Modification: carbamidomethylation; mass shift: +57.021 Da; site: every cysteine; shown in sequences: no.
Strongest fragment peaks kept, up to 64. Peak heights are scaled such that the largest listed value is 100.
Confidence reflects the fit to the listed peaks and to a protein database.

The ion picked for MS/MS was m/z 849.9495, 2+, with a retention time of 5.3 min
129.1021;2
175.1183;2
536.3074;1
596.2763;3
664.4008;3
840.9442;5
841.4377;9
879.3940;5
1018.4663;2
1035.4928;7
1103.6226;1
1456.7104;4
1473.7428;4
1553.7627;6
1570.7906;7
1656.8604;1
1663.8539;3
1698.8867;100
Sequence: KPPLLDRPGEGSYNR
Estimated confidence: probable, 90%
Mods: none | Elemental formula: C74H119N23O23 | Calculated mass: 1697.8849 Da | Intensity explained: 96% | Order taken from the database: P3-D6, P8-E10, G11-N14
Interpreted peaks: {"175.12": "y(1)+", "536.31": "internal PPLLD", "596.28": "y(5)+", "664.40": "b(6)+", "840.94": "prec-H2O++", "841.44": "prec-NH3++", "879.39": "y(8)+", "1018.47": "y(9)-NH3+", "1035.49": "y(9)+", "1103.62": "b(10)+", "1456.71": "y(13)-NH3+", "1473.74": "y(13)+", "1553.76": "y(14)-NH3+", "1570.79": "y(14)+", "1698.89": "prec+"}

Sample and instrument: Proteins were digested with trypsin. MS used: Orbitrap Fusion Lumos.